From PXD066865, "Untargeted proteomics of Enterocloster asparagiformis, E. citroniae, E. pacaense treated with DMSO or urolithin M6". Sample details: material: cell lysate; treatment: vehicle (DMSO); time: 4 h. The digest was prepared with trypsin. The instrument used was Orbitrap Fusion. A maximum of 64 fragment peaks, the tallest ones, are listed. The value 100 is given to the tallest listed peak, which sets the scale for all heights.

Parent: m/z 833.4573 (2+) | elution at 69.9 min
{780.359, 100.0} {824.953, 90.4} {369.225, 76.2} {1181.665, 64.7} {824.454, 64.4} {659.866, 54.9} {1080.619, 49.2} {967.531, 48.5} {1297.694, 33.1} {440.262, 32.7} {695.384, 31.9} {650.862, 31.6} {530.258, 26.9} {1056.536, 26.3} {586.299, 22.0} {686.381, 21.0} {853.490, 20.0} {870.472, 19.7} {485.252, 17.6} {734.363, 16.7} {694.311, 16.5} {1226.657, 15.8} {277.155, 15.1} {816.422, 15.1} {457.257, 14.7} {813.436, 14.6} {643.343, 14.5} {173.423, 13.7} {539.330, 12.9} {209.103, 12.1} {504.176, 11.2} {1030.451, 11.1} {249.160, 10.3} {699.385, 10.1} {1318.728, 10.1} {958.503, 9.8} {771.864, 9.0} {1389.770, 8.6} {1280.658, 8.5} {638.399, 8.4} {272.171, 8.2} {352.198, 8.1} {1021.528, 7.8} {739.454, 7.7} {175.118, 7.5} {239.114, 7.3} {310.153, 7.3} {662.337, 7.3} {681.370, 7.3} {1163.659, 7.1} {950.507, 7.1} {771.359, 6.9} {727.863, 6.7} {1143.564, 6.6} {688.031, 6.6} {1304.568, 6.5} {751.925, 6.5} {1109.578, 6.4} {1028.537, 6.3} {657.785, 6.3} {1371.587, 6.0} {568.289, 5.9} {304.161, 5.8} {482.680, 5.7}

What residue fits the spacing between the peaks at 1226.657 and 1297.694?
Gap 71.037: alanine (A), residue mass 71.037.

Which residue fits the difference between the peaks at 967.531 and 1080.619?
Subtraction gives 113.088, which matches the residue mass of leucine or isoleucine (L/I) (113.084).

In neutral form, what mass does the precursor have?
Subtract 1.00728 from the m/z and multiply the result by 2: 1664.900 Da.

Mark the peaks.
* 175.118 = y1+
* 209.103 = int AH
* 239.114 = int HT
* 249.160 = a2+
* 272.171 = y2+
* 277.155 = b2+
* 310.153 = int AHT
* 352.198 = y3-NH3+
* 369.225 = y3+
* 440.262 = y4+
* 457.257 = a4+
* 485.252 = b4+
* 539.330 = y5+
* 568.289 = b5-H2O+
* 586.299 = b5+
* 638.399 = y6+
* 650.862 = y12-H2O++
* 659.866 = y12++
* 681.370 = b6-H2O+
* 686.381 = y13-H2O++
* 695.384 = y13++
* 699.385 = b6+
* 739.454 = y7+
* 751.925 = y14++
* 813.436 = b7+
* 824.454 = prec-H2O++
* 824.953 = prec-NH3++
* 853.490 = y8+
* 950.507 = y9-NH3+
* 967.531 = y9+
* 1080.619 = y10+
* 1109.578 = b10-H2O+
* 1163.659 = y11-H2O+
* 1181.665 = y11+
* 1226.657 = b11+
* 1280.658 = b12-NH3+
* 1297.694 = b12+
* 1318.728 = y12+
* 1389.770 = y13+

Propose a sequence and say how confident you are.
1) YLAHTLNNTVVAPPR (0.99)

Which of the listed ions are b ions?
b2, b4, b5, b6, b7, b11 and b12.